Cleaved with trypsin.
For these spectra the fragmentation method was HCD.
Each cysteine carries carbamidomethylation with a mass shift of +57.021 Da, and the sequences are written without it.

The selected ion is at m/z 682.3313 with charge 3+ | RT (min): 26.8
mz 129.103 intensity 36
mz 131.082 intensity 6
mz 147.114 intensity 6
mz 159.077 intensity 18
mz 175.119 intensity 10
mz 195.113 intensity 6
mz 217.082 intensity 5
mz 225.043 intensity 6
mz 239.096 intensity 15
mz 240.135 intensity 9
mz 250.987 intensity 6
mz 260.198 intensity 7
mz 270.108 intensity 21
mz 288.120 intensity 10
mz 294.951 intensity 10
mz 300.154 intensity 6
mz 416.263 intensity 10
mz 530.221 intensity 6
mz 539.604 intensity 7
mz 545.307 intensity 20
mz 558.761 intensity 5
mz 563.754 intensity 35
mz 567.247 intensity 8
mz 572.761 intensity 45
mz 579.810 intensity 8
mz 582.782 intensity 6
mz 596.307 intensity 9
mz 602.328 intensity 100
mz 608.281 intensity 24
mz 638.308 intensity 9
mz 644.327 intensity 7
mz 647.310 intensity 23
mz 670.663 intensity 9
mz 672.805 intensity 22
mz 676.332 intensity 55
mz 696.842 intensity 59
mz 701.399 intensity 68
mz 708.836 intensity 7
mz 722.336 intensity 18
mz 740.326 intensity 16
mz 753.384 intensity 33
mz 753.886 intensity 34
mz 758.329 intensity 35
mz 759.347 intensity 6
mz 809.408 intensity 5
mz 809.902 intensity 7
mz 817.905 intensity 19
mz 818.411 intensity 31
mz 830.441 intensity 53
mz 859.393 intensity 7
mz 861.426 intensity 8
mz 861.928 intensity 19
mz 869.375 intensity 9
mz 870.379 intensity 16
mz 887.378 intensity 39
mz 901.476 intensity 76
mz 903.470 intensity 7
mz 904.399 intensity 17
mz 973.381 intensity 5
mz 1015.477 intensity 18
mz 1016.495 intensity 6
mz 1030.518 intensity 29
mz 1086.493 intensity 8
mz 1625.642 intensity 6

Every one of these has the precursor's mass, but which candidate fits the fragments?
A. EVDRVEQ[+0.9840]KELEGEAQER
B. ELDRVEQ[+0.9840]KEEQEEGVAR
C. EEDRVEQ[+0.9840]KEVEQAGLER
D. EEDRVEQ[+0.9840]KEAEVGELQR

Choice D, EEDRVEQ[+0.9840]KEAEVGELQR. Series b and y, matched ions: 1 for A, 1 for B, 11 for C and 18 for D.

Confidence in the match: 0.99
Peaks accounted for: {"175.12": "y1", "416.26": "y3", "530.22": "b4", "545.31": "y4", "563.75": "b9-H2O 2+", "572.76": "b9 2+", "579.81": "y10 2+", "596.31": "y15 3+", "602.33": "y5", "608.28": "b10 2+", "644.33": "y11 2+", "672.81": "b11 2+", "676.33": "p-H2O 3+", "701.40": "y6", "722.34": "b12 2+", "740.33": "b6-H2O", "758.33": "b6", "830.44": "y7", "869.38": "b7-H2O", "887.38": "b7", "901.48": "y8", "1015.48": "b8", "1030.52": "y9"}